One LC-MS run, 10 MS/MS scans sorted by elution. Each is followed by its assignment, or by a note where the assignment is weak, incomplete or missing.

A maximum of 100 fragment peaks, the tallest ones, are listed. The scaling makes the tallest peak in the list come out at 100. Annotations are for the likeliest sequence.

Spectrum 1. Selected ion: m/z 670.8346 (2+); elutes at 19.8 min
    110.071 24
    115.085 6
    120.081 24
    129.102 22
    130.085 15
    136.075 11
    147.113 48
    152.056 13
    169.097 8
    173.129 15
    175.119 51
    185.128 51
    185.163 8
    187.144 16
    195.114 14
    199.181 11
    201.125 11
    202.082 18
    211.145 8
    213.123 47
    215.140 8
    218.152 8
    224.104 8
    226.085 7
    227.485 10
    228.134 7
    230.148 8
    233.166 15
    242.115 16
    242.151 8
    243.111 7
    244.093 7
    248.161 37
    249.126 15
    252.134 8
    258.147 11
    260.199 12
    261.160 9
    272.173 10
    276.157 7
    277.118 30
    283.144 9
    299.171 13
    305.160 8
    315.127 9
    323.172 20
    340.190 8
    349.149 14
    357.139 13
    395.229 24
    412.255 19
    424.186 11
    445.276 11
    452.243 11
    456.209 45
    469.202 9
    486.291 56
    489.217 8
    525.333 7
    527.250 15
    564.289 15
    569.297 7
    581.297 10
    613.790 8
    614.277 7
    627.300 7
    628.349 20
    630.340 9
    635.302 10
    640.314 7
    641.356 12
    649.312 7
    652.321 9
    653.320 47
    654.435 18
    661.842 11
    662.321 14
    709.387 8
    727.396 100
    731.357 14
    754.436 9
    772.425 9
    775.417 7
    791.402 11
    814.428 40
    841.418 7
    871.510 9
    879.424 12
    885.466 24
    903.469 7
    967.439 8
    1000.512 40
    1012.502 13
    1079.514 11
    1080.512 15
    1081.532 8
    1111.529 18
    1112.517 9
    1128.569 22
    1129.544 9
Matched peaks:
147.113	y1
276.157	y2
486.291	y4
630.340	y6
727.396	y7
814.428	y8
885.466	y9
213.123	b2
456.209	b4
527.250	b5
614.277	b6
129.102	y1-H2O
130.085	y1-NH3
258.147	y2-H2O
709.387	y7-H2O
1111.529	y11-NH3
195.114	b2-H2O
323.172	b3-H2O
185.128	a2
662.321	parent-NH3(2+)
224.104	internal SPG-H2O
242.115	internal SPG
315.127	internal QDA
Potential peptides:
  (+26)-VSQDASPGSPLEK (90%)

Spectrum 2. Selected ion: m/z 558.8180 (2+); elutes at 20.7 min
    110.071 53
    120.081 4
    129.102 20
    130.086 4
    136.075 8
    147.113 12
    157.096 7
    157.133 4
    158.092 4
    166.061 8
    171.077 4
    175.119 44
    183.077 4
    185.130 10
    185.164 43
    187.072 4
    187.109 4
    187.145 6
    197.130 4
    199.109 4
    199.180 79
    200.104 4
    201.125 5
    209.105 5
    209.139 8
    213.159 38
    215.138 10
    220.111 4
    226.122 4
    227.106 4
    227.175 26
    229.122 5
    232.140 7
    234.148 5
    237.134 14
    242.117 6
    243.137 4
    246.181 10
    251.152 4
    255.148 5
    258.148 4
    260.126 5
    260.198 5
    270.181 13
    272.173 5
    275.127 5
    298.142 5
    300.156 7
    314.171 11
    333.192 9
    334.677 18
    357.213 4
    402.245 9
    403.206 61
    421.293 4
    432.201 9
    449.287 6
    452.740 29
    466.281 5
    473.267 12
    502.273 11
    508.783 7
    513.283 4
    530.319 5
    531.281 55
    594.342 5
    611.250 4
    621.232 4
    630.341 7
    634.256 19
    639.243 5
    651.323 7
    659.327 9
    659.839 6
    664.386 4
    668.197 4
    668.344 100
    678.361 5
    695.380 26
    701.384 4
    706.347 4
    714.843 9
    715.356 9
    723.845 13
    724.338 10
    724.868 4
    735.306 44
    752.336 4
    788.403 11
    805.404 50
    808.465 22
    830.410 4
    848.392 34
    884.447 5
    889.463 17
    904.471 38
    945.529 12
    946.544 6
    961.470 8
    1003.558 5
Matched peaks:
175.119	y1
402.245	y3
668.344	y5
334.677	y5(2+)
805.404	y6
403.206	y6(2+)
904.471	y7
452.740	y7(2+)
502.273	y8(2+)
213.159	b2
449.287	b4
158.092	y1-NH3
651.323	y5-NH3
185.164	a2
421.293	a4
209.139	internal VH-CO
237.134	internal VH
275.127	internal HH
110.071	imm(H)
Potential peptides:
  LVVHHENIR (99%)

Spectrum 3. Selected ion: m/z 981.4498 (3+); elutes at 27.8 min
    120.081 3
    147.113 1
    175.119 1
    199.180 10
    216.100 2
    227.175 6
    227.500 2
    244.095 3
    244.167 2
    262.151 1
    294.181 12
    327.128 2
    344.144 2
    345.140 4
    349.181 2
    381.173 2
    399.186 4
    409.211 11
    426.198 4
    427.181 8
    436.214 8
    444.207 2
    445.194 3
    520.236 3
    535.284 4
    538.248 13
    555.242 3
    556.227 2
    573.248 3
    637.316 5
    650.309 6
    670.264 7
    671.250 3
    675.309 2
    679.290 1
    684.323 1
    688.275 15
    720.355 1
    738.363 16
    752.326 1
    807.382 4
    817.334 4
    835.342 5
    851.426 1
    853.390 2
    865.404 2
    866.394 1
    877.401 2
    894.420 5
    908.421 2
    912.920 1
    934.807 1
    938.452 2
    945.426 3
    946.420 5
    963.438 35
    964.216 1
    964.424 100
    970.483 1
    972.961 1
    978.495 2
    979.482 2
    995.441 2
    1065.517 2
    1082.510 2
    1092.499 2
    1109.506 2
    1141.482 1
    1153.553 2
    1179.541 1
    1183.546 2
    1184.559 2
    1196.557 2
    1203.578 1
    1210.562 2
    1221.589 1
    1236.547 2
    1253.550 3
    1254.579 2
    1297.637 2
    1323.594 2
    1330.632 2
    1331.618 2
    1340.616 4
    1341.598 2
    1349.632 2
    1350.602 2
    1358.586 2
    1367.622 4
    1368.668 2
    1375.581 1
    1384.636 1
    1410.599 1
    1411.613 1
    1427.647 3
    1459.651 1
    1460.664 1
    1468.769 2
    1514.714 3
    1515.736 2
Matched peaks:
175.119	y1
262.151	y2
349.181	y3
436.214	y4
535.284	y5
650.309	y6
1109.506	y10
1196.557	y11
1253.550	y12
1340.616	y13
1427.647	y14
227.175	b2
865.404	b8
978.495	b9
1065.517	b10
1367.622	b13
684.323	b13(2+)
1514.714	b14
963.438	y9-NH3
1092.499	y10-NH3
1179.541	y11-NH3
1236.547	y12-NH3
1323.594	y13-NH3
1410.599	y14-NH3
1221.589	b12-H2O
1349.632	b13-H2O
1350.602	b13-NH3
675.309	b13-H2O(2+)
908.421	b18-NH3(2+)
1331.618	b26-H2O(2+)
1375.581	b27-NH3(2+)
199.180	a2
120.081	imm(F)
1411.613	y14-NH3 13C
Potential peptides:
  LLEGEDAHLSSSQFSSGSQ(deam)SSRDVSSSR as its M+1 isotope (90%)

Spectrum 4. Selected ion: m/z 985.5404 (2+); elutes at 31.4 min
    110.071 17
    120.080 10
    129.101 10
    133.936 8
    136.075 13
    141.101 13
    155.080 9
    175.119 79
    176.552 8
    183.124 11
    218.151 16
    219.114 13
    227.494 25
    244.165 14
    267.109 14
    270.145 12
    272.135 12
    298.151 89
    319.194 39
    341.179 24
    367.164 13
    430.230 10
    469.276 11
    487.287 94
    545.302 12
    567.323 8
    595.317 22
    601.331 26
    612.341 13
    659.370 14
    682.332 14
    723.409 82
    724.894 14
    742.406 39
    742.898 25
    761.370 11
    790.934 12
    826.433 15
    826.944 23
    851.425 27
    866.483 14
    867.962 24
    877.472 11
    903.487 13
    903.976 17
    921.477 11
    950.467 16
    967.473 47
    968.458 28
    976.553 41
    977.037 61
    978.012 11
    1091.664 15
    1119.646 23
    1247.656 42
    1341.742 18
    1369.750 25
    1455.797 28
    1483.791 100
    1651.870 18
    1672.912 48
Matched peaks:
218.151	y2
319.194	y3
487.287	y5
601.331	y6
851.425	y8
1247.656	y12
1672.912	y16
183.124	b1
298.151	b2
595.317	b5
723.409	b6
1119.646	b10
1369.750	b12
1483.791	b13
742.406	b13(2+)
790.934	b14(2+)
1651.870	b15
826.433	b15(2+)
129.101	y1-H2O
469.276	y5-H2O
867.962	b16-H2O(2+)
903.487	b17-H2O(2+)
903.976	b17-NH3(2+)
567.323	a5
1455.797	a13
976.553	parent-H2O(2+)
977.037	parent-NH3(2+)
270.145	internal PAT
341.179	internal PATA
136.075	imm(Y)
Potential peptides:
  (+26)-RDPSLKPLSVSYNPATAK (85%)

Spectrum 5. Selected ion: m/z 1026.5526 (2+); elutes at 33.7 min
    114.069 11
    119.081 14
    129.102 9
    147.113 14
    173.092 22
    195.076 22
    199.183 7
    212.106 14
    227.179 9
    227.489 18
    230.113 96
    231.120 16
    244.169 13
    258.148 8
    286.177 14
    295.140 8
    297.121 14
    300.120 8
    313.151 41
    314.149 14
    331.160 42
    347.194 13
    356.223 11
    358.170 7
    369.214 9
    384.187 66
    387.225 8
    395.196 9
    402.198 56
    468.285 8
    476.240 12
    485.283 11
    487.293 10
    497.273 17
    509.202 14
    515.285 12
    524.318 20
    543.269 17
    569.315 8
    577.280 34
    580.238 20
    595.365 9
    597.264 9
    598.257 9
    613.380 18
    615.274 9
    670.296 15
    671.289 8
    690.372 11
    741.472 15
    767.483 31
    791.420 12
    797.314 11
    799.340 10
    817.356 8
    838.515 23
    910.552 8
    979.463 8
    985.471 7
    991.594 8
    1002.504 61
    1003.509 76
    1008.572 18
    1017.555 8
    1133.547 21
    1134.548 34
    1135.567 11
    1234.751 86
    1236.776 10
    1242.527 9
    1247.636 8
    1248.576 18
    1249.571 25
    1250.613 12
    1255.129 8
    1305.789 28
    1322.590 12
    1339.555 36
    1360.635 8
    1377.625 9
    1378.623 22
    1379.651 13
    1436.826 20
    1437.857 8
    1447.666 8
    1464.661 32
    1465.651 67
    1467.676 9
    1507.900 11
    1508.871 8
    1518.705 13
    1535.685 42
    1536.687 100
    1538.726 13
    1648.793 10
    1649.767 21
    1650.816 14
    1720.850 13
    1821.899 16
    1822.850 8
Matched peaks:
147.113	y1
244.169	y2
767.483	y7
838.515	y8
1234.751	y12
1305.789	y13
1436.826	y14
314.149	b3
615.274	b6
817.356	b8
129.102	y1-H2O
297.121	b3-NH3
597.264	b6-H2O
598.257	b6-NH3
799.340	b8-H2O
1017.555	parent-NH3(2+)
Potential peptides:
  QGQETAMAPSLVAPALNKPK as its M+1 isotope (90%)

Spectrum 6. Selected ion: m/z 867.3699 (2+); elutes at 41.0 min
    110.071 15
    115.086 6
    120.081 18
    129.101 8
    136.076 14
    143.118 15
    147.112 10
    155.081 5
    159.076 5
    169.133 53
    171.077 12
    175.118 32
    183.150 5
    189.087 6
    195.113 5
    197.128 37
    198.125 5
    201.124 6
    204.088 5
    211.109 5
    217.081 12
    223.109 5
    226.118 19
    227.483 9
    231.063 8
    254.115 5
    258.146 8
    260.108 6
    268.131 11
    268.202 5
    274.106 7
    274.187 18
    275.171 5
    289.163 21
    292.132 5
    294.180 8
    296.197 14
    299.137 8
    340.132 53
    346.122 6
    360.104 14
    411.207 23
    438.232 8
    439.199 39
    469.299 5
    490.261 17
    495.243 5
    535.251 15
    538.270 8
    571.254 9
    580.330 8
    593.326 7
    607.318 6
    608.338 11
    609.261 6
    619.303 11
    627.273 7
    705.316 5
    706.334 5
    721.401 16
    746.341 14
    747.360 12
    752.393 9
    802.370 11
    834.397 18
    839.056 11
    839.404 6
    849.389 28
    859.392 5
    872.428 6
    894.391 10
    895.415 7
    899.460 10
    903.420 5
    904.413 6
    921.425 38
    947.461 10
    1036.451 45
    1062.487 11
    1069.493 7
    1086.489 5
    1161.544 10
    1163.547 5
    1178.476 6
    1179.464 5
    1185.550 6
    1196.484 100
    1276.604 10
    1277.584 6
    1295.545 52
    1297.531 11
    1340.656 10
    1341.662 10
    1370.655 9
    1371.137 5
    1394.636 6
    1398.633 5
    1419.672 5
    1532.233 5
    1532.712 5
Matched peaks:
175.118	y1
274.187	y2
490.261	y4
619.303	y5
747.360	y6
834.397	y7
921.425	y8
1036.451	y9
1196.484	y10
1295.545	y11
746.341	y13(2+)
340.132	b3
439.199	b4
538.270	b5
903.420	y8-H2O
1178.476	y10-H2O
1179.464	y10-NH3
411.207	a4
296.197	internal VPV
346.122	internal ESE
571.254	internal PVVC(cam)D
Potential peptides:
  C(pyrocam)VPVVC(cam)DSSQESEVR (75%)

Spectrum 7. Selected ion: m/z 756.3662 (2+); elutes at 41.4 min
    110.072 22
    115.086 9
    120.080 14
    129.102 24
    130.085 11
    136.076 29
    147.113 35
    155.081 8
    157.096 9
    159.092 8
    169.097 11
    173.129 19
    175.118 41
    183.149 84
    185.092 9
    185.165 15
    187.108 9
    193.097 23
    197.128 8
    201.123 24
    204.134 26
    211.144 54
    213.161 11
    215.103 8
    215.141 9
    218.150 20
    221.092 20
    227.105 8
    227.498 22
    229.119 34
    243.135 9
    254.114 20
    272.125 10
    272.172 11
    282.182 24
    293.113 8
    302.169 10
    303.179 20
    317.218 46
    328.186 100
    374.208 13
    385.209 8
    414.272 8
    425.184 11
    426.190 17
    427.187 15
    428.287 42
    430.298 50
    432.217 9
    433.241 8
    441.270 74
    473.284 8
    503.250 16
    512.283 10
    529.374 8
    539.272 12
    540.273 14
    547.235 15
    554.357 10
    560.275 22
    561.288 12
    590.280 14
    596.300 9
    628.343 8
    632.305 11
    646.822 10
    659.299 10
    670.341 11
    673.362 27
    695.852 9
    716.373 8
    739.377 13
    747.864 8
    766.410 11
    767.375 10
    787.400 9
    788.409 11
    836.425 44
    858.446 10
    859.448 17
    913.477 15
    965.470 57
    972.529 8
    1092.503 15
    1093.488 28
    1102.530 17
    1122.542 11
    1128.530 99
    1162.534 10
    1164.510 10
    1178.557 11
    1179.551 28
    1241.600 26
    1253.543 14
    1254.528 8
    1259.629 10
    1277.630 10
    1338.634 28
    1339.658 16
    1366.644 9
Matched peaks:
147.113	y1
767.375	y6
1178.557	y10
221.092	b2
858.446	b8
1092.503	b10
129.102	y1-H2O
130.085	y1-NH3
193.097	a2
747.864	parent-NH3(2+)
136.076	imm(Y)
Potential peptides:
  GYLGPEQLPDC(cam)LK with a sodium ion in place of a proton (+21.982 Da); the site is not settled (40%)

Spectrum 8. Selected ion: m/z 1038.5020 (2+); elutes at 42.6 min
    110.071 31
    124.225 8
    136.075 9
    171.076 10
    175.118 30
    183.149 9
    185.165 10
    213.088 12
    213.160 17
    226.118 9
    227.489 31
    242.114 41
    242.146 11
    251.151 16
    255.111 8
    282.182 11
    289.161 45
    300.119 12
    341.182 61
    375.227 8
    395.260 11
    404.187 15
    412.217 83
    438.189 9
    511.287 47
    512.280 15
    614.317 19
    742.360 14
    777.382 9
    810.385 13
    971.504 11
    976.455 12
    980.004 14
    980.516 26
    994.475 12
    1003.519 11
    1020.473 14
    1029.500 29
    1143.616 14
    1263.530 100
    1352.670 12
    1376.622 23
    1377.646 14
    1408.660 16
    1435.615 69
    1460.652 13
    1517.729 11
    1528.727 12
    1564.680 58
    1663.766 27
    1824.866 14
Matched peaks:
175.118	y1
289.161	y2
404.187	y3
614.317	y5
777.382	y6
1435.615	y12
1564.680	y13
1663.766	y14
213.160	b2
395.260	b4-H2O
185.165	a2
1029.500	parent-H2O(2+)
136.075	imm(Y)
Potential peptides:
  VLLSVEPTDQGC(cam)YPLN(deam)NR (95%)

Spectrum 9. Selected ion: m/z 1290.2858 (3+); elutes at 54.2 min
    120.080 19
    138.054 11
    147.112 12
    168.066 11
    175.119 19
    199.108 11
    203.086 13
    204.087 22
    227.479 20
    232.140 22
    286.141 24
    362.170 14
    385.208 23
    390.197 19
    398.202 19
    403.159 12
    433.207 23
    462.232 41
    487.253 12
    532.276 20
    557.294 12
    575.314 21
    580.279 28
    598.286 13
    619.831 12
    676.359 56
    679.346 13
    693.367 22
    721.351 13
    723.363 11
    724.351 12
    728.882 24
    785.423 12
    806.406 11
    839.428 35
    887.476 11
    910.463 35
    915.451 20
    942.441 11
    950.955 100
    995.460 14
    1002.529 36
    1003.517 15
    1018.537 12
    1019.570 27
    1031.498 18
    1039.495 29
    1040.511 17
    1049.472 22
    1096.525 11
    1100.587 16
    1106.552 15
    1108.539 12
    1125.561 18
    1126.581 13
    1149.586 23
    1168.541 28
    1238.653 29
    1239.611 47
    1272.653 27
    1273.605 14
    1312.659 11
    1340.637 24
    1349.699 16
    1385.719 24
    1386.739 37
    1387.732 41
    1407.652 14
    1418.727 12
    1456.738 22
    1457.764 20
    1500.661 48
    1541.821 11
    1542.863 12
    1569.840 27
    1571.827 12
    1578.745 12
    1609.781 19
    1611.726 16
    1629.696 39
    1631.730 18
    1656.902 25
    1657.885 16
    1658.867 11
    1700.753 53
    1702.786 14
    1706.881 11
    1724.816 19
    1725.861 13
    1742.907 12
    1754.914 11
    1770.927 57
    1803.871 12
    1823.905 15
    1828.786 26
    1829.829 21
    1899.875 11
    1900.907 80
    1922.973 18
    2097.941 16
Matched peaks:
175.119	y1
232.140	y2
462.232	y4
575.314	y5
676.359	y6
839.428	y7
910.463	y8
1039.495	y9
1168.541	y10
1340.637	y12
1500.661	y13
1629.696	y14
1700.753	y15
1828.786	y16
1899.875	y17
2097.941	y19
1049.472	y19(2+)
203.086	b2
403.159	b4
915.451	b8
1125.561	b10
1238.653	b11
619.831	b11(2+)
1385.719	b12
693.367	b12(2+)
1456.738	b13
728.882	b13(2+)
1569.840	b14
785.423	b14(2+)
1656.902	b15
1770.927	b16
557.294	y5-H2O
1611.726	y14-H2O
1724.816	y31-NH3(2+)
995.460	b9-NH3
1108.539	b10-NH3
199.108	internal PT
398.202	internal PTAQ
598.286	internal PTAQAE
120.080	imm(F)
Potential peptides:
  AMAEINERPIIFALSNPTAQAEC(cam)TAEEAYTLTEGR as its M+1 isotope (95%)

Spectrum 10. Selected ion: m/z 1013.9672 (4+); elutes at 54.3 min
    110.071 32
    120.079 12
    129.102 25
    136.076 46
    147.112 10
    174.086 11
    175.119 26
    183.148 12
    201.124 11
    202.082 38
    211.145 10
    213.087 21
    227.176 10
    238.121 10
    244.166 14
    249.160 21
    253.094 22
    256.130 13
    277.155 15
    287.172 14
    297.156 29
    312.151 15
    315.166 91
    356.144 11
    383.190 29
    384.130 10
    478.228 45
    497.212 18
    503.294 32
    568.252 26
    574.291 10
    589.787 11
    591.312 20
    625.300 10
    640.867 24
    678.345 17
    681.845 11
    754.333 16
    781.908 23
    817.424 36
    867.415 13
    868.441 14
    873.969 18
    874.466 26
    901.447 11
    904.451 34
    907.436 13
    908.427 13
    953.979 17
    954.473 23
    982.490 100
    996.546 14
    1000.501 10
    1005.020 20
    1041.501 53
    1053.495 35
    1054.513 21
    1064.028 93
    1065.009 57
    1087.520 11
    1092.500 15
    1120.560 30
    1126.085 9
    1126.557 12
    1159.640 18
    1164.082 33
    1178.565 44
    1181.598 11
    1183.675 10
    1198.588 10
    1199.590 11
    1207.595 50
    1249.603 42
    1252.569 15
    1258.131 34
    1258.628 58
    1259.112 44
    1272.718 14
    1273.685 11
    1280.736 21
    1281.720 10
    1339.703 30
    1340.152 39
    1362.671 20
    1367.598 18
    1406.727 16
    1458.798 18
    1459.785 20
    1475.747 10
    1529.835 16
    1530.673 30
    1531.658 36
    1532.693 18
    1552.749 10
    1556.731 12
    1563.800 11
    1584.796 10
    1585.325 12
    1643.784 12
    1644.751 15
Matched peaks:
175.119	y1
503.294	y5
817.424	y8
904.451	y9
1041.501	y10
1178.565	y11
589.787	y11(2+)
1249.603	y12
625.300	y12(2+)
1362.671	y13
681.845	y13(2+)
1475.747	y14
781.908	y15(2+)
873.969	y17(2+)
953.979	y18(2+)
982.490	y19(2+)
1064.028	y20(2+)
1120.560	y21(2+)
1164.082	y22(2+)
1207.595	y23(2+)
1258.131	y24(2+)
202.082	b2
315.166	b3
478.228	b4
591.312	b5
678.345	b6
1198.588	y23-H2O(2+)
297.156	b3-H2O
574.291	b5-NH3
174.086	a2
287.172	a3
201.124	internal SL
227.176	internal LL
249.160	internal LY-CO
277.155	internal LY
110.071	imm(H)
136.076	imm(Y)
874.466	y17(2+) 13C
954.473	y18(2+) 13C
1258.628	y24(2+) 13C
Potential peptides:
  NSLYLSTYN(deam)GNM(ox)YTSSLYGC(cam)LASLLAHHSAQDLAGSR (70%)
  NSLYLSTYNGN(deam)M(ox)YTSSLYGC(cam)LASLLAHHSAQDLAGSR (15%)
  NSLYLSTYNGNM(ox)YTSSLYGC(cam)LASLLAHHSAQDLAGSR as its M+1 isotope (5%)
Either deamidation, or the instrument picked a heavier isotope.

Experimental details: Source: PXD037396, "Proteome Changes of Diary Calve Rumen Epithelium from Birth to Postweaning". Organism(s): Bos taurus. Proteins were cut into peptides with trypsin. Acquisition details: instrument Q Exactive HF, fragmentation HCD.